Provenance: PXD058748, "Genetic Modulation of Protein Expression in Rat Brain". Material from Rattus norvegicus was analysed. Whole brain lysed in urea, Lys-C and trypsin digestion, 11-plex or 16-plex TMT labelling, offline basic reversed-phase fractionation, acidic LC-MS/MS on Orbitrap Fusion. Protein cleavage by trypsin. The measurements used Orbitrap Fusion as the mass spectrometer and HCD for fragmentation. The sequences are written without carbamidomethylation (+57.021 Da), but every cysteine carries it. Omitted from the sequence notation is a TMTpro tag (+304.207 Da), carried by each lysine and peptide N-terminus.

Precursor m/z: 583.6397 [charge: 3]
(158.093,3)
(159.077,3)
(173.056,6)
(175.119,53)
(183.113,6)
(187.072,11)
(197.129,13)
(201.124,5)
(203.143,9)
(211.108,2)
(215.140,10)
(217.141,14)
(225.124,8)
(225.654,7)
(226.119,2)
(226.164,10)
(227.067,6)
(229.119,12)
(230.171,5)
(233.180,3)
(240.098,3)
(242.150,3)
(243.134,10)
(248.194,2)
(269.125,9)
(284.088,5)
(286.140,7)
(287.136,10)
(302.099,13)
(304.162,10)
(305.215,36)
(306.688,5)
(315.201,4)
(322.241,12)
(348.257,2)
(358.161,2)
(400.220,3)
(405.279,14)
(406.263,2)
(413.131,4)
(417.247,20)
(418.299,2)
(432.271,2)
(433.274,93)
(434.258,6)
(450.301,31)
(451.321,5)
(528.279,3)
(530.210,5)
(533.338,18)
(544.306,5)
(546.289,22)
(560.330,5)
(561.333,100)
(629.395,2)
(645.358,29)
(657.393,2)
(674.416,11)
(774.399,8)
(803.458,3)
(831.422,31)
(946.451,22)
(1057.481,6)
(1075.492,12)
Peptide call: QQLEDGEVEIER (confidence 99%)
Modified residues: only the fixed ones; Molecular formula: C67[13C]7H122N18[15N]2O28; Calculated mass: 1747.8913 Da; Intensity explained: 77%; Bonds covered: 11 of 11; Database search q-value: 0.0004; Source protein: Ras-specific guanine nucleotide-releasing factor 1 (Rasgrf1, P28818); Residues: 162-173; Organism: Rattus norvegicus; Precursor neutral mass: 1747.897 Da
Labelled peaks: 158.093 -> y1-NH3; 159.077 -> int GE-CO; 173.056 -> int DG; 175.119 -> y1; 187.072 -> int GE; 201.124 -> int EV-CO; 211.108 -> int EV-H2O; 215.140 -> int LE-CO; 225.124 -> int LE-H2O; 229.119 -> int EV; 242.150 -> int QL; 243.134 -> int LE; 284.088 -> int EDG-H2O; 286.140 -> int GEV; 287.136 -> y2-NH3; 302.099 -> int EDG; 304.162 -> y2; 305.215 -> cleaved tag; 358.161 -> int LED; 400.220 -> y3-NH3; 405.279 -> a1; 417.247 -> y3; 433.274 -> b1; 528.279 -> y4-H2O; 533.338 -> a2; 544.306 -> b2-NH3; 546.289 -> y4; 561.333 -> b2; 645.358 -> y5; 657.393 -> b3-NH3; 674.416 -> b3; 774.399 -> y6; 803.458 -> b4; 831.422 -> y7; 946.451 -> y8; 1057.481 -> y9-H2O; 1075.492 -> y9